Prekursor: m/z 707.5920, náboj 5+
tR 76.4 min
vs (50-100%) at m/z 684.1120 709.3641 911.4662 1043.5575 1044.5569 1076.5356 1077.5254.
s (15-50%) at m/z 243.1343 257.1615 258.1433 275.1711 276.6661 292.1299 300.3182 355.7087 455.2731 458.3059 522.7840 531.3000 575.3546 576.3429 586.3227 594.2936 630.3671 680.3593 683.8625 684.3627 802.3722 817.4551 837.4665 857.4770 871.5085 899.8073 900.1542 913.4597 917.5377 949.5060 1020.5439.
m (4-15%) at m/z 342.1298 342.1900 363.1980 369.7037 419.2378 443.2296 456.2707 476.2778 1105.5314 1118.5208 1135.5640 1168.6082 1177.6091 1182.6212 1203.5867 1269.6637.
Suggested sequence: ARNLPWVEKYRPQTLADLISHQDILSTIQK
Probability correct: 90%
Formula: C159H257N45O46; Matched intensity: 30%; Bond coverage: 12 of 29; Protein: Replication factor C subunit 5 (Rfc5, Q9D0F6); Species: Mus musculus; Precursor neutral mass: 3532.924 Da
Fragment assignments:
911.4662	b23+++
949.5060	b8-NH3
455.2731	b4
680.3593	b17+++
917.5377	y8
899.8073	y23+++
258.1433	y2-NH3
837.4665	b7
576.3429	y5
275.1711	y2
257.1615	y2-H2O
276.6661	b5++
1269.6637	y11
419.2378	b7++
1182.6212	y10
369.7037	b6++
342.1900	b3

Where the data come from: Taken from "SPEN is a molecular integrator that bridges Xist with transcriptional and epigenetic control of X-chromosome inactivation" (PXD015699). The sample comes from Mus musculus. The sample: material: nuclear extract; extract: GFP-trap immunoprecipitate. Proteolysis was carried out with trypsin. Measured on Q Exactive HF-X (HCD).